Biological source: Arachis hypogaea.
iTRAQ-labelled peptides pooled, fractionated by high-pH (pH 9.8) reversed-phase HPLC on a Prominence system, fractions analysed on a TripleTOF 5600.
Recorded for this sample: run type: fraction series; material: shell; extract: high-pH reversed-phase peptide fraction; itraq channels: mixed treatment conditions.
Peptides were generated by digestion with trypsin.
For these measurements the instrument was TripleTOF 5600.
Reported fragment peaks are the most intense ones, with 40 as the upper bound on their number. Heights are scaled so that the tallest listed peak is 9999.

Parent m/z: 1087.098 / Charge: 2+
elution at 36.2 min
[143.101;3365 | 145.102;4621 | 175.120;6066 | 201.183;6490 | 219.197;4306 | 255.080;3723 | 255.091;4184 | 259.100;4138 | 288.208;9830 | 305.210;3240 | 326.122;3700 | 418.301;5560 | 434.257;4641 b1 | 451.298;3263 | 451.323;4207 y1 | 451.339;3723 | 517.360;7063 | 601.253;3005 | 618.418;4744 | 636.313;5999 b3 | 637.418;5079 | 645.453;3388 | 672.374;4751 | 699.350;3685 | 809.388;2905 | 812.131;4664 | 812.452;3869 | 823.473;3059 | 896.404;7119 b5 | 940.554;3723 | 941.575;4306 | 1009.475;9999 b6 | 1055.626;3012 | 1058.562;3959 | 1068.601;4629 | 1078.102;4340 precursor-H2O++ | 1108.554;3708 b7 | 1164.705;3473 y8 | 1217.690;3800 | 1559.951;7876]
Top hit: [iTRAQ8plex]-ESDMEIVEGTITLK[iTRAQ8plex] (fairly confident)
Molecular formula: C80[13C]14H161N21[15N]2O32S
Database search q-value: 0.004
Protein: 2-alkenal reductase (NADP(+)-dependent) (Ahy_B09g095472, A0A444XES3)
Organism: Arachis hypogaea
Neutral mass: 2172.181 Da